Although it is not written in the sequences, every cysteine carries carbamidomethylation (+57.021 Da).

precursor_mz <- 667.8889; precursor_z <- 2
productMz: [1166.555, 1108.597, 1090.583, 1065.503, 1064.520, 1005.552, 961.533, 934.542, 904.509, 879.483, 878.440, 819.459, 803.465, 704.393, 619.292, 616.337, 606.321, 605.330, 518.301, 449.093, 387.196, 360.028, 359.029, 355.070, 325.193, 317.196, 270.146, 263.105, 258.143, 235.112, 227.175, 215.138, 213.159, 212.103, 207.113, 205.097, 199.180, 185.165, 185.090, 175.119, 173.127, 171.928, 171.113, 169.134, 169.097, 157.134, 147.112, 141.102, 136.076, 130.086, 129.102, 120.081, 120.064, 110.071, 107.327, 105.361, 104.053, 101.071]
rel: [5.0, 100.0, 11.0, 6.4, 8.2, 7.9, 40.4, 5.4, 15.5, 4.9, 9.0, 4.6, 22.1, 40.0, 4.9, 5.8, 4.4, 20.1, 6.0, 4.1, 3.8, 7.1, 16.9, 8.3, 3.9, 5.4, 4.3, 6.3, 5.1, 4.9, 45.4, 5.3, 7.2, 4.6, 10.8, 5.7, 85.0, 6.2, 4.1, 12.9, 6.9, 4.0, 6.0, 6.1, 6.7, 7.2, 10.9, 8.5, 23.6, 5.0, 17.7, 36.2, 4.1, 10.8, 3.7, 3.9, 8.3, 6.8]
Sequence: IIFGTVVSELTR [0.99]
Formula: C61H103N15O18
Precursor error: +2.0 ppm
Intensity explained: 59%
Cleavages seen: 7 of 11
Observed mass: 1333.763 Da
Peak identities: 120.08 = imm(F) | 175.12 = y1 | 199.18 = a2 | 205.10 = internal FG | 215.14 = internal LT | 227.18 = b2 | 258.14 = internal GTV | 605.33 = y5 | 704.39 = y6 | 803.47 = y7 | 904.51 = y8 | 961.53 = y9 | 1090.58 = y10-H2O | 1108.60 = y10

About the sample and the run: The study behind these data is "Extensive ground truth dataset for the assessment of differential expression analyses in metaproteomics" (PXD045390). The digesting enzyme was trypsin. Acquisition details: instrument Orbitrap Exploris 480, fragmentation HCD.